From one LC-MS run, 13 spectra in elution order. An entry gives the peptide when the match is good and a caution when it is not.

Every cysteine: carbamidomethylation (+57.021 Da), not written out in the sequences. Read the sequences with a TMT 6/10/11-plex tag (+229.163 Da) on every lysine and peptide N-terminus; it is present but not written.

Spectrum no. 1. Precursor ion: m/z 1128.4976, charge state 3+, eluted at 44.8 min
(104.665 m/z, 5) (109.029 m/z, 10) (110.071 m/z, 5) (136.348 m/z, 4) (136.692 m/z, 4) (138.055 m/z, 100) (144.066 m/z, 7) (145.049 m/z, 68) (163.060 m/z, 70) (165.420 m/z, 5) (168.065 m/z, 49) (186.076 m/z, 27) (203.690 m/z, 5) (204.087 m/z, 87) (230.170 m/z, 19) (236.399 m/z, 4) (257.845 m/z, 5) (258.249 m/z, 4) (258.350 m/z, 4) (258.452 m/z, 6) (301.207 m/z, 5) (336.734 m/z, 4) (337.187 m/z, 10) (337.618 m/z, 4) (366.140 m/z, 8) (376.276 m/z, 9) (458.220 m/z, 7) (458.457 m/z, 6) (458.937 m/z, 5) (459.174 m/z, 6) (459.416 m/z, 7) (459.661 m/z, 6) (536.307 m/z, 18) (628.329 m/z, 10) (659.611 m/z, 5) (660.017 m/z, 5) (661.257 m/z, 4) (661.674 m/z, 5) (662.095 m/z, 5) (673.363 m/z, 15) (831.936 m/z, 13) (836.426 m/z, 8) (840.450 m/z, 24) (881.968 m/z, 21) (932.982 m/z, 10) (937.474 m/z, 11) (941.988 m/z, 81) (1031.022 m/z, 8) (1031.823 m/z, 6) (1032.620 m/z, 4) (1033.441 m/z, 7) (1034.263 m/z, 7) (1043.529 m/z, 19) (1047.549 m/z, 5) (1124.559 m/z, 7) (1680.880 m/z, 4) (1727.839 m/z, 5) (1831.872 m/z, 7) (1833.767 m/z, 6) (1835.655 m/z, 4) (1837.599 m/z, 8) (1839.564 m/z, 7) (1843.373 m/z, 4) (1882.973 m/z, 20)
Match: ASQN[Glycan:HexNAc2Hex8]ITYHCK via the M+1 peak
Posterior probability: 90%
Calculated mass: 3381.4680 Da; Share of listed intensity explained: 58%; Bonds covered: 6 of 9
Assignments: 110.071 is Imm-H; 138.055 is ox HexNAc fragment; 144.066 is ox HexNAc fragment; 168.065 is ox HexNAc-2H2O; 186.076 is ox HexNAc-H2O; 204.087 is ox HexNAc; 230.170 is tag ion; 301.207 is b1; 337.187 is y3++; 366.140 is ox HexHexNAc; 376.276 is y1; 536.307 is y2; 628.329 is Y1+++; 673.363 is y3; 836.426 is y4; 840.450 is Y0++; 937.474 is y5; 941.988 is Y1++; 1043.529 is Y2++; 1124.559 is Y3++; 1882.973 is Y1

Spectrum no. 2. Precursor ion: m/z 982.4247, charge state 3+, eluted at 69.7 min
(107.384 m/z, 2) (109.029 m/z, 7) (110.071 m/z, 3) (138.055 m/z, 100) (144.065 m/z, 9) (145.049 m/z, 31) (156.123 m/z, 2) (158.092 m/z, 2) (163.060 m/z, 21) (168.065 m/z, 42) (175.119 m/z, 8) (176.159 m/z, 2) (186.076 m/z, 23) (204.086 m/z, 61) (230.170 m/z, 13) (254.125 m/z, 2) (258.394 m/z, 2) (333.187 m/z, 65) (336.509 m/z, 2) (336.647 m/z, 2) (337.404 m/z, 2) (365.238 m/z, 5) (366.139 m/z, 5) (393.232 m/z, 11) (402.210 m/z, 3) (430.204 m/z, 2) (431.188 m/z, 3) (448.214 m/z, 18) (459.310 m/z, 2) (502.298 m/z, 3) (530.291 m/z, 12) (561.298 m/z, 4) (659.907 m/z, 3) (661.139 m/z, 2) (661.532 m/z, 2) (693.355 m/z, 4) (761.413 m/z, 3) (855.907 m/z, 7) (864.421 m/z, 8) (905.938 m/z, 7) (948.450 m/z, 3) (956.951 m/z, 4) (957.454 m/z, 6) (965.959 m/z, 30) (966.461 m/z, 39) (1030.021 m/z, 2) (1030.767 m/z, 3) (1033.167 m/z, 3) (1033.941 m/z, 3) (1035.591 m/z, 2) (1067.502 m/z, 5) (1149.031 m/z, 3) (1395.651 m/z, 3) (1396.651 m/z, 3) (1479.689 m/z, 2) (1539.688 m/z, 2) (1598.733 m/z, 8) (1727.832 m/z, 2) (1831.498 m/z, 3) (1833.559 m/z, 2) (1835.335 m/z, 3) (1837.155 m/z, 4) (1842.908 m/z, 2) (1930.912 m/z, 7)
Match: YHYN[Glycan:HexNAc2Hex5]CSLLDGTR via the M+1 peak
Posterior probability: 90%
Calculated mass: 2943.2529 Da; Share of listed intensity explained: 76%; Bonds covered: 8 of 11
Assignments: 110.071 is Imm-H; 138.055 is ox HexNAc fragment; 144.065 is ox HexNAc fragment; 158.092 is y1-NH3; 168.065 is ox HexNAc-2H2O; 175.119 is y1; 186.076 is ox HexNAc-H2O; 204.086 is ox HexNAc; 230.170 is tag ion; 333.187 is y3; 365.238 is a1; 366.139 is ox HexHexNAc; 393.232 is b1; 430.204 is y4-H2O; 431.188 is y4-NH3; 448.214 is y4; 502.298 is a2; 530.291 is b2; 561.298 is y5; 693.355 is b3; 761.413 is y7; 864.421 is Y0++; 965.959 is Y1++; 966.461 is Y1++ isotope; 1067.502 is Y2++; 1395.651 is b9; 1396.651 is b9 isotope; 1727.832 is Y0; 1930.912 is Y1

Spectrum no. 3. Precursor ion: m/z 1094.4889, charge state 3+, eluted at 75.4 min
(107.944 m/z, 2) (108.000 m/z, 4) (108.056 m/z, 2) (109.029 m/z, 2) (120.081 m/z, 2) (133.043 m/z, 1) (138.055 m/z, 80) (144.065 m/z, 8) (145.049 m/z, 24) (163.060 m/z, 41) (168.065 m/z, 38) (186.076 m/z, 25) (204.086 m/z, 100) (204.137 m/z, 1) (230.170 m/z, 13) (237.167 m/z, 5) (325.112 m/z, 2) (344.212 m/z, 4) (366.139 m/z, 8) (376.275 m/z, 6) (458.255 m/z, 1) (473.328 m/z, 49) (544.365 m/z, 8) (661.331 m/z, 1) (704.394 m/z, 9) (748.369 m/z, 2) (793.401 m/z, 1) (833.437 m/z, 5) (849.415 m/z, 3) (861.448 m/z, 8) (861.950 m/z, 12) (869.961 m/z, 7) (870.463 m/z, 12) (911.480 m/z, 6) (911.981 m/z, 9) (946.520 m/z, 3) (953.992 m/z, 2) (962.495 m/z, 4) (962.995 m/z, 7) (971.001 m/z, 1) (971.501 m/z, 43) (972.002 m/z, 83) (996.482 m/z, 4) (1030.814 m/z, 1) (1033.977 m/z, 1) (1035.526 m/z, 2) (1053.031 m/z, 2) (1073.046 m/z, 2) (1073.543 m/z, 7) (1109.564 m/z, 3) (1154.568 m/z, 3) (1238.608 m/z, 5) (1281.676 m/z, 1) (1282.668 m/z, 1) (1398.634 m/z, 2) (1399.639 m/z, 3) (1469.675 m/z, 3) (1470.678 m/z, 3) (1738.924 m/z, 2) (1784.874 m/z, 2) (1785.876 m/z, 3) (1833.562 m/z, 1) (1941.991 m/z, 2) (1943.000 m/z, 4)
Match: none found

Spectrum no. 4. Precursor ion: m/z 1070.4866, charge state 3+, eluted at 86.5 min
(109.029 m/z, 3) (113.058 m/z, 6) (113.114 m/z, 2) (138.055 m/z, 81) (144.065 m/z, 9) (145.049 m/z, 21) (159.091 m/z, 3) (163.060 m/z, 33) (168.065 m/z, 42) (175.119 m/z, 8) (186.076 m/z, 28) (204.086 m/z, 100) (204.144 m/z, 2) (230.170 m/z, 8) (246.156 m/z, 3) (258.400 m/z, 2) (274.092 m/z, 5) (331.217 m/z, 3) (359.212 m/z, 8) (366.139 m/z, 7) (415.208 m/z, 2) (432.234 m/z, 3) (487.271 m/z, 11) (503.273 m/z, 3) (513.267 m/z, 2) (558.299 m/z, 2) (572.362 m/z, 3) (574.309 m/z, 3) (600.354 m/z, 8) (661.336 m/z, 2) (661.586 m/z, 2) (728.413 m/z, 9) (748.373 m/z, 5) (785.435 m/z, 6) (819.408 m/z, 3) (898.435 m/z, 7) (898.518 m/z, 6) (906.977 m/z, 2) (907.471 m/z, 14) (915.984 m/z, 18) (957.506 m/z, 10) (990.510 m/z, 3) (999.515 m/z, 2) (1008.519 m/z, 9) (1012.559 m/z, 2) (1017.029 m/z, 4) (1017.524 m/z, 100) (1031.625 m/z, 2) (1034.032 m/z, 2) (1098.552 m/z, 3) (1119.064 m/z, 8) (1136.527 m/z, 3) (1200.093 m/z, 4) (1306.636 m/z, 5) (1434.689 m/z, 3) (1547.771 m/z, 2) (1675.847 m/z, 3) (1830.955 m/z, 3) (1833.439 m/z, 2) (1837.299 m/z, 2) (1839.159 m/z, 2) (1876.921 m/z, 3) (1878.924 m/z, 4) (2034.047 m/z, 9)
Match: EQLQGIN[Glycan:HexNAc2Hex6]ASSAAWAR
Posterior probability: 90%
Calculated mass: 3208.4344 Da; Error: +1.1 ppm; Share of listed intensity explained: 75%; Bonds covered: 14 of 14
Assignments: 138.055 is ox HexNAc fragment; 144.065 is ox HexNAc fragment; 159.091 is Imm-W; 168.065 is ox HexNAc-2H2O; 175.119 is y1; 186.076 is ox HexNAc-H2O; 204.086 is ox HexNAc; 230.170 is tag ion; 246.156 is y2; 331.217 is a1; 359.212 is b1; 366.139 is ox HexHexNAc; 415.208 is y3-NH3; 432.234 is y3; 487.271 is b2; 503.273 is y4; 572.362 is a3; 574.309 is y5; 600.354 is b3; 661.336 is y6; 728.413 is b4; 748.373 is y7; 785.435 is b5; 819.408 is y8; 898.518 is b6; 915.984 is Y0++; 1012.559 is b7; 1017.524 is Y1++; 1119.064 is Y2++; 1200.093 is Y3++; 1830.955 is Y0; 2034.047 is Y1

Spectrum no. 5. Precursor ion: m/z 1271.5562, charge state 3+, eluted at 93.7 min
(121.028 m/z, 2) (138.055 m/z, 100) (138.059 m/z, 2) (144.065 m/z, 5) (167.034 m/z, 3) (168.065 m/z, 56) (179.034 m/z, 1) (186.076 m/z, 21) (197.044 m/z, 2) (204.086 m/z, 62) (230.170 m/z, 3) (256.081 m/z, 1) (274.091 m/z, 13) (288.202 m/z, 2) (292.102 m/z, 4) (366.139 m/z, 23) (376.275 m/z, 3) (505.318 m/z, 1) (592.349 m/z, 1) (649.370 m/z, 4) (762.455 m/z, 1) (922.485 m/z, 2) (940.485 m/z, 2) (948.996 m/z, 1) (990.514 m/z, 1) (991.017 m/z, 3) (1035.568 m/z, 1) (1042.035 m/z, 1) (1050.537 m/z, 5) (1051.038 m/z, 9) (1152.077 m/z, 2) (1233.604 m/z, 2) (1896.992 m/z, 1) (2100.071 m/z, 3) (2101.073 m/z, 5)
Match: N[Glycan:HexNAc4Hex5NeuAc1]SSLCALCIGSEK via the M+2 peak
Posterior probability: 90%
Calculated mass: 3809.6621 Da; Share of listed intensity explained: 94%; Bonds covered: 7 of 12
Assignments: 138.055 is ox HexNAc fragment; 144.065 is ox HexNAc fragment; 168.065 is ox HexNAc-2H2O; 186.076 is ox HexNAc-H2O; 204.086 is ox HexNAc; 230.170 is tag ion; 274.091 is ox NeuAc-H2O; 292.102 is ox NeuAc; 366.139 is ox HexHexNAc; 376.275 is y1; 505.318 is y2; 592.349 is y3; 649.370 is y4; 762.455 is y5; 922.485 is y6; 948.996 is Y0++; 1035.568 is y7; 1050.537 is Y1++; 1051.038 is Y1++ isotope; 1152.077 is Y2++; 1896.992 is Y0; 2100.071 is Y1; 2101.073 is Y1 isotope

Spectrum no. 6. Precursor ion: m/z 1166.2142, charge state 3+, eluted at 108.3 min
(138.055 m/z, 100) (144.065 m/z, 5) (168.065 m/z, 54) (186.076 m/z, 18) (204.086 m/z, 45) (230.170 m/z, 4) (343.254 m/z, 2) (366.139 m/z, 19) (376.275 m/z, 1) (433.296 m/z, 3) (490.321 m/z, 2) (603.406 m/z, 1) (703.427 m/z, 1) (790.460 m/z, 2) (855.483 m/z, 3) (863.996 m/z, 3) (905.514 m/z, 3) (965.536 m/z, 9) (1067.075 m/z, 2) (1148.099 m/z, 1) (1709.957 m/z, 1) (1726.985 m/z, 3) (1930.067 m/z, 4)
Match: LFLGNYSGNVGK with an N-glycan of about 1769 Da, composition not settled, taking the precursor as the M+1 isotope peak
Posterior probability: 90%
Assignments: 138.055 is ox HexNAc fragment; 144.065 is ox HexNAc fragment; 168.065 is ox HexNAc-2H2O; 186.076 is ox HexNAc-H2O; 204.086 is ox HexNAc; 230.170 is tag ion; 343.254 is b1; 366.139 is ox HexHexNAc; 376.275 is y1; 433.296 is y2; 490.321 is b2; 603.406 is b3; 703.427 is y5; 790.460 is y6; 863.996 is Y0++; 965.536 is Y1++; 1067.075 is Y2++; 1148.099 is Y3++; 1726.985 is Y0; 1930.067 is Y1

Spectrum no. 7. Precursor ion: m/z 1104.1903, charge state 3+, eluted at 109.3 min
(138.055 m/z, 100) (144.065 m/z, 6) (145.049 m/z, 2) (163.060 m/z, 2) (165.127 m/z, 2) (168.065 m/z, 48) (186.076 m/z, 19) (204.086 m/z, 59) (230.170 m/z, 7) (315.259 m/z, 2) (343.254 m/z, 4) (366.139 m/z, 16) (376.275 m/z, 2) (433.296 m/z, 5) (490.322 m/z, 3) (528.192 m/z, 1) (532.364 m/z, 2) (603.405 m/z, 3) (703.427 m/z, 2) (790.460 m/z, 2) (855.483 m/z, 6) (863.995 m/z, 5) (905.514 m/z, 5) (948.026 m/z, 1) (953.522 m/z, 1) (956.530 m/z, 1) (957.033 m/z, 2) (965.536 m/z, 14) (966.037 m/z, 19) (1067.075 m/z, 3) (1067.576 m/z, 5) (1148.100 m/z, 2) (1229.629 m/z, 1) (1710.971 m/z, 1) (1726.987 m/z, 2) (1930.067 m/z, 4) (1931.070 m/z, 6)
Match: LFLGN[Glycan:HexNAc3Hex6]YSGNVGK via the M+2 peak
Posterior probability: 90%
Calculated mass: 3307.5370 Da; Share of listed intensity explained: 93%; Bonds covered: 9 of 11
Assignments: 138.055 is ox HexNAc fragment; 144.065 is ox HexNAc fragment; 168.065 is ox HexNAc-2H2O; 186.076 is ox HexNAc-H2O; 204.086 is ox HexNAc; 230.170 is tag ion; 315.259 is a1; 343.254 is b1; 366.139 is ox HexHexNAc; 376.275 is y1; 433.296 is y2; 490.322 is b2; 528.192 is ox Hex2HexNAc; 532.364 is y3; 603.405 is b3; 703.427 is y5; 790.460 is y6; 863.995 is Y0++; 953.522 is y7; 965.536 is Y1++; 966.037 is Y1++ isotope; 1067.075 is Y2++; 1067.576 is Y2++ isotope; 1148.100 is Y3++; 1726.987 is Y0; 1930.067 is Y1; 1931.070 is Y1 isotope

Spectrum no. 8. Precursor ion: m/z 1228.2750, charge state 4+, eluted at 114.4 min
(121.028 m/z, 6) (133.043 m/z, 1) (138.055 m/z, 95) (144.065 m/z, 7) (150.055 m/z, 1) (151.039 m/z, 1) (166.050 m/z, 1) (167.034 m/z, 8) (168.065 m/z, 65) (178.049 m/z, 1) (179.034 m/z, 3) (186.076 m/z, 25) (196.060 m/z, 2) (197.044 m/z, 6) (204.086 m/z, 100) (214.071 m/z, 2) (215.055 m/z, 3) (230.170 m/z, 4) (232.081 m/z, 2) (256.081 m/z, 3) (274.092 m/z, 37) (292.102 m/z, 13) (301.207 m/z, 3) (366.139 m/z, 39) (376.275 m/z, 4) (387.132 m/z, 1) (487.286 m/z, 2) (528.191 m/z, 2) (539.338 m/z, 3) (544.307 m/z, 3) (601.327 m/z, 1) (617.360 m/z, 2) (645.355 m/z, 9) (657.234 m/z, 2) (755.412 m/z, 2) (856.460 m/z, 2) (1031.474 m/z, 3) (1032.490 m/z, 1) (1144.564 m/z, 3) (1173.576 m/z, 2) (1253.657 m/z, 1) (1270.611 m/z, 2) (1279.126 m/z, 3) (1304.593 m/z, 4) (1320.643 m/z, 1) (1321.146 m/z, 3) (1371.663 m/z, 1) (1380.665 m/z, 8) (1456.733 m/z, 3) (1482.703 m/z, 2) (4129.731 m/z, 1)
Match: AWGTPCELCPSVNTSEYK with an N-glycan of about 2353 Da, composition not settled
Posterior probability: 90%
Assignments: 133.043 is Imm-C(cam); 138.055 is ox HexNAc fragment; 144.065 is ox HexNAc fragment; 168.065 is ox HexNAc-2H2O; 186.076 is ox HexNAc-H2O; 204.086 is ox HexNAc; 230.170 is tag ion; 301.207 is b1; 366.139 is ox HexHexNAc; 376.275 is y1; 387.132 is PCE internal; 487.286 is b2; 528.191 is ox Hex2HexNAc; 539.338 is y2; 544.307 is b3; 617.360 is a4; 645.355 is b4; 755.412 is y4; 856.460 is y5; 1031.474 is b7; 1144.564 is b8; 1253.657 is y9; 1279.126 is Y0++; 1304.593 is b9; 1380.665 is Y1++

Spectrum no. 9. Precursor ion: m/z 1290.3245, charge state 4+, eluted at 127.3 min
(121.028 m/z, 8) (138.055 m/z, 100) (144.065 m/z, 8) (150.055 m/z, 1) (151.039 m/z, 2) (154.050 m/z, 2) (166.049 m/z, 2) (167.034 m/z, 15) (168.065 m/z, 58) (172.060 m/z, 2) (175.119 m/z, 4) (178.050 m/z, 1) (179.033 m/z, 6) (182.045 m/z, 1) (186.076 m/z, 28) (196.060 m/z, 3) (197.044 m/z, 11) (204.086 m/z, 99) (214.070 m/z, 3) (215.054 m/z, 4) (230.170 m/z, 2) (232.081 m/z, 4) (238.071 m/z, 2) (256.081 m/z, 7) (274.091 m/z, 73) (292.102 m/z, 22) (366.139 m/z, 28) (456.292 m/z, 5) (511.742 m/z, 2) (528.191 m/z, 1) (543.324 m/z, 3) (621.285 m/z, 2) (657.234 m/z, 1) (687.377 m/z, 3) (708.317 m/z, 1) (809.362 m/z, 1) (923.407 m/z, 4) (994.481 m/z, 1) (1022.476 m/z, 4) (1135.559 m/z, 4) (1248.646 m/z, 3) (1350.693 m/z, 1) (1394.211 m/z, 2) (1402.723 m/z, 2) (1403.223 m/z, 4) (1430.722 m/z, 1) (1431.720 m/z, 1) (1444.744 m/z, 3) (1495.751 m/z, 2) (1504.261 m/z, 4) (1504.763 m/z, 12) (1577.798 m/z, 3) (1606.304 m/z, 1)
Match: GCSSSTNVLLTLDNNVVNGSSPAIR with an N-glycan of about 2353 Da, composition not settled, taking the precursor as the M+1 isotope peak
Posterior probability: 90%
Assignments: 138.055 is ox HexNAc fragment; 144.065 is ox HexNAc fragment; 168.065 is ox HexNAc-2H2O; 175.119 is y1; 186.076 is ox HexNAc-H2O; 204.086 is ox HexNAc; 230.170 is tag ion; 366.139 is ox HexHexNAc; 456.292 is y4; 528.191 is ox Hex2HexNAc; 543.324 is y5; 621.285 is b4; 687.377 is y7; 708.317 is b5; 809.362 is b6; 923.407 is b7; 994.481 is a8; 1022.476 is b8; 1135.559 is b9; 1248.646 is b10; 1402.723 is Y0++; 1403.223 is Y0++ isotope; 1504.261 is Y1++; 1504.763 is Y1++ isotope; 1577.798 is b13

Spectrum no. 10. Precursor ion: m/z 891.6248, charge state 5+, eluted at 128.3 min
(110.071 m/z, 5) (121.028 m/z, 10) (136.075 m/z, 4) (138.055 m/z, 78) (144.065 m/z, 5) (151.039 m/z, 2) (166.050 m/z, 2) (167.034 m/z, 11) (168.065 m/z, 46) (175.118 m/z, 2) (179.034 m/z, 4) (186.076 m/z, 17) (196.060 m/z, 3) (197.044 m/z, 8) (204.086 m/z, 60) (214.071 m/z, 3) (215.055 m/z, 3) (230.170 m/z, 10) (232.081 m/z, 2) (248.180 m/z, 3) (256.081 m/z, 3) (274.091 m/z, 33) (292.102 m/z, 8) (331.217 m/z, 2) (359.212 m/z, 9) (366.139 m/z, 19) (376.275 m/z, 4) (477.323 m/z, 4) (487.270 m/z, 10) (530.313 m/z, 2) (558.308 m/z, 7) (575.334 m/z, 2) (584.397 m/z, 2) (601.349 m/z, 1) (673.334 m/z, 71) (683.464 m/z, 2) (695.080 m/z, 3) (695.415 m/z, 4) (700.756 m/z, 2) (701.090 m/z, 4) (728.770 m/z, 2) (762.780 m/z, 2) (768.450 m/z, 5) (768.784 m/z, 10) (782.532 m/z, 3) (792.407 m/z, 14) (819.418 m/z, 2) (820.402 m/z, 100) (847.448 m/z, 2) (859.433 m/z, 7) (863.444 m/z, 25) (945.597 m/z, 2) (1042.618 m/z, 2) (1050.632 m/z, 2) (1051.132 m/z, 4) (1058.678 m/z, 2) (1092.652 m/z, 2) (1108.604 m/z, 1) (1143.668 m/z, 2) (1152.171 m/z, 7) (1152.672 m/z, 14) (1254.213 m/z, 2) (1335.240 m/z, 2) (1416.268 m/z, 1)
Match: LLQVVYLHSNNITK plus an N-glycan near 2353 Da; its composition is open, taking the precursor as the M+1 isotope peak
Posterior probability: 90%
Assignments: 110.071 is Imm-H; 136.075 is Imm-Y; 138.055 is ox HexNAc fragment; 144.065 is ox HexNAc fragment; 168.065 is ox HexNAc-2H2O; 186.076 is ox HexNAc-H2O; 204.086 is ox HexNAc; 230.170 is tag ion; 366.139 is ox HexHexNAc; 376.275 is y1; 477.323 is y2; 584.397 is b3; 683.464 is b4; 700.756 is Y0+++; 701.090 is Y0+++ isotope; 768.450 is Y1+++; 768.784 is Y1+++ isotope; 782.532 is b5; 945.597 is b6; 1050.632 is Y0++; 1051.132 is Y0++ isotope; 1058.678 is b7; 1152.171 is Y1++; 1152.672 is Y1++ isotope

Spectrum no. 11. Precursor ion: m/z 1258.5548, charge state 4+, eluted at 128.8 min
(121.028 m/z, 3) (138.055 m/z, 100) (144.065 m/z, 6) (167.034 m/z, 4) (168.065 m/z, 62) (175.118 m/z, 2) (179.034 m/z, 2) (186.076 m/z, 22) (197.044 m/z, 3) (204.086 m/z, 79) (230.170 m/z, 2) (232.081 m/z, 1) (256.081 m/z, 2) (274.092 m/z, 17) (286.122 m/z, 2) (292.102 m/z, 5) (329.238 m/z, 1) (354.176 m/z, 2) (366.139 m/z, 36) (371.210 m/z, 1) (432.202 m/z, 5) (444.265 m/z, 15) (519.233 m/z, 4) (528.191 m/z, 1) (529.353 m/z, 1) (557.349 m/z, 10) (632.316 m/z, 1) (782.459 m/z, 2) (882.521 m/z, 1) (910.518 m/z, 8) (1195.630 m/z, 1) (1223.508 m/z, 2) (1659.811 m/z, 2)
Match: no reliable match

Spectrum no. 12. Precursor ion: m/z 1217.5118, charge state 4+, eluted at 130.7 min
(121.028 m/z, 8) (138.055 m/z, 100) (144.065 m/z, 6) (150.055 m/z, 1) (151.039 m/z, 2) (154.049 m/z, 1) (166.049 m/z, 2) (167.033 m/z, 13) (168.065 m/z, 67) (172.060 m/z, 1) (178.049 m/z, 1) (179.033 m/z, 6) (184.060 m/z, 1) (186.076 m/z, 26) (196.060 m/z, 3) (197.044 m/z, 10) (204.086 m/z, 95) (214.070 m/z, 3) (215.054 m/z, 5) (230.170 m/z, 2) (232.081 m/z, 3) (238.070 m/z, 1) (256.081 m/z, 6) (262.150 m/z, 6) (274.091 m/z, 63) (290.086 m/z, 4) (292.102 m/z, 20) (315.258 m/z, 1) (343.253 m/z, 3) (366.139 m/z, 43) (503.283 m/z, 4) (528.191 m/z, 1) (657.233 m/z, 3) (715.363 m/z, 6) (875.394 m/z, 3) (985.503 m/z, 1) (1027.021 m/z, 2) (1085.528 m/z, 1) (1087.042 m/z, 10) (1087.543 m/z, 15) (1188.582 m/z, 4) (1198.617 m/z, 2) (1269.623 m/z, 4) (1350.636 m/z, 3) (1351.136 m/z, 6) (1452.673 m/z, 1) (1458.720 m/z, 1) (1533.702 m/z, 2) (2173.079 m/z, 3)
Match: LCPDCPLLAPLNDSR with an N-glycan of about 2895 Da, composition not settled, taking the precursor as the M+2 isotope peak
Posterior probability: 90%
Assignments: 138.055 is ox HexNAc fragment; 144.065 is ox HexNAc fragment; 168.065 is ox HexNAc-2H2O; 186.076 is ox HexNAc-H2O; 204.086 is ox HexNAc; 230.170 is tag ion; 262.150 is y2; 274.091 is ox NeuAc-H2O; 292.102 is ox NeuAc; 315.258 is a1; 343.253 is b1; 366.139 is ox HexHexNAc; 503.283 is b2; 528.191 is ox Hex2HexNAc; 657.233 is ox HexHexNAcNeuAc; 715.363 is b4; 875.394 is b5; 985.503 is Y0++; 1085.528 is b7; 1087.042 is Y1++; 1087.543 is Y1++ isotope; 1188.582 is Y2++; 1198.617 is b8; 1350.636 is Y4++; 1351.136 is Y4++ isotope; 2173.079 is Y1

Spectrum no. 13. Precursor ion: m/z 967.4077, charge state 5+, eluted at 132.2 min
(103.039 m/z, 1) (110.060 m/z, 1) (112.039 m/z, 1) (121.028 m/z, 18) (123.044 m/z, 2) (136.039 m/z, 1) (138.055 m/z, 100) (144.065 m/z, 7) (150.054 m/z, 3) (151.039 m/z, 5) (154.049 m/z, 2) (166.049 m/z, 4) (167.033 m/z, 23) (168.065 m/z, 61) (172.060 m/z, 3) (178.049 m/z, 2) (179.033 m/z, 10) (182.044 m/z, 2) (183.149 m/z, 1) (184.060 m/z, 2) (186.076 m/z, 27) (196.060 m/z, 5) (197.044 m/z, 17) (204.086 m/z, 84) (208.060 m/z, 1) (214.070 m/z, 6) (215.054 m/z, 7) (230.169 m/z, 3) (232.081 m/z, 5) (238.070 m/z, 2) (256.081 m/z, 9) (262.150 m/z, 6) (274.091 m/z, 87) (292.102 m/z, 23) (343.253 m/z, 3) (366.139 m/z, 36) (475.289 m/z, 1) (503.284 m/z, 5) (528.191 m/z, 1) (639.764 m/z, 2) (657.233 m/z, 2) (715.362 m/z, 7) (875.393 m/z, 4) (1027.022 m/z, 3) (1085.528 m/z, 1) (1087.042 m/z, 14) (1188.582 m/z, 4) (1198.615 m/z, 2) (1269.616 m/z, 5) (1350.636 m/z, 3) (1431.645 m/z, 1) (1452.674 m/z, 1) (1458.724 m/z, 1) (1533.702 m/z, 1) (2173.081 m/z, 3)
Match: LCPDCPLLAPLN[Glycan:HexNAc5Hex6NeuAc3]DSR via the M+2 peak
Posterior probability: 90%
Calculated mass: 4829.9965 Da; Share of listed intensity explained: 78%; Bonds covered: 7 of 14
Assignments: 138.055 is ox HexNAc fragment; 144.065 is ox HexNAc fragment; 168.065 is ox HexNAc-2H2O; 186.076 is ox HexNAc-H2O; 204.086 is ox HexNAc; 230.169 is tag ion; 262.150 is y2; 274.091 is ox NeuAc-H2O; 292.102 is ox NeuAc; 343.253 is b1; 366.139 is ox HexHexNAc; 475.289 is a2; 503.284 is b2; 528.191 is ox Hex2HexNAc; 657.233 is ox HexHexNAcNeuAc; 715.362 is b4; 875.393 is b5; 1085.528 is b7; 1087.042 is Y1++; 1188.582 is Y2++; 1198.615 is b8; 1269.616 is Y3++; 1350.636 is Y4++; 2173.081 is Y1

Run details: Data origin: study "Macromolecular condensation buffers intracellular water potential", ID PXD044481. The analysed material came from Mus musculus. Recorded for this sample: material: primary lung fibroblasts; tmt channels: control, hypoosmotic, hyperosmotic, low temperature, high temperature (duplicates) mixed in one run. The peptides result from digestion with trypsin. The spectra come from Q Exactive, and fragmentation was by HCD.